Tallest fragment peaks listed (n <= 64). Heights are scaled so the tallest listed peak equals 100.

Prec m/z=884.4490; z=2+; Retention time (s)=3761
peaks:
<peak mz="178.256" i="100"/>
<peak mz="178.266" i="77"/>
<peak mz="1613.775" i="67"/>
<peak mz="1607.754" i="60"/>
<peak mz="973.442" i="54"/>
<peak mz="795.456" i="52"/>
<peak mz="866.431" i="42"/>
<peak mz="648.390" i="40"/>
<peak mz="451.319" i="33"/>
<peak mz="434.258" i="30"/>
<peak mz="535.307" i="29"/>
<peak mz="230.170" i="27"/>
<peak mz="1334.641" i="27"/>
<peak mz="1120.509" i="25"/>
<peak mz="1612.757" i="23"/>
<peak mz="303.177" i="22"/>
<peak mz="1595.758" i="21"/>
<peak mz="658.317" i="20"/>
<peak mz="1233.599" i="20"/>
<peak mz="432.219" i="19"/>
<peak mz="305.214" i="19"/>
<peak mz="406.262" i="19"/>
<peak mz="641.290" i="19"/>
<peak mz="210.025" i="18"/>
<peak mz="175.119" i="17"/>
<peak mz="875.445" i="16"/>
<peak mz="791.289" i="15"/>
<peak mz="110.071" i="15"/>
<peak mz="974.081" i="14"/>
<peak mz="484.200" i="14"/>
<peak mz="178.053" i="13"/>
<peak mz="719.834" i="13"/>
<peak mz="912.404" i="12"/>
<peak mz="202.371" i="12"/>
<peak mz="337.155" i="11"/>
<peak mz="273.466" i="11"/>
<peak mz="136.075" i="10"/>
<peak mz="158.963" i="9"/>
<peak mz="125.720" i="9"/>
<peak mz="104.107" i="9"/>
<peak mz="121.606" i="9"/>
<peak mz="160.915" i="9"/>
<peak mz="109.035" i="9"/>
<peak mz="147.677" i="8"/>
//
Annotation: {"y1 +R": 175.12, "y2 +Q": 303.18, "y3 +E": 432.22, "y5 +PE": 658.32, "y8 +PSM": 973.44, "y9 +F": 1120.51, "y10 +L": 1233.60, "y11 +T": 1334.64, "b1 +[TMTpro]-E": 434.26, "b2 +T": 535.31, "b3 +L": 648.39, "b4 +F": 795.46, "y5-NH3": 641.29, "a1": 406.26, "prec-H2O^2": 875.45, "tag ion": 305.21}
Suggested sequence: [TMTpro]-ETLFPSMPEEQR, probability 0.99
Modifications: a TMTpro tag on the N-terminus
Elemental formula: C71[13C]7H123N17[15N]2O25S
Error: +0.0 ppm
Intensity explained: 39%
Bond coverage: 8 of 11
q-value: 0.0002
From protein: Titin (Ttn, A2ASS6)
Location: 4045-4056
Species: Mus musculus
Residues the ladder does not order: P5-M7, P8-E9

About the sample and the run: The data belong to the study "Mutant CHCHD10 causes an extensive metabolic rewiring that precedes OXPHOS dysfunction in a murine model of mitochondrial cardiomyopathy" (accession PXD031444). The sample was taken from Mus musculus. Sample details: material: heart. Digestion was done with trypsin. Acquisition details: instrument Orbitrap Fusion Lumos, fragmentation HCD.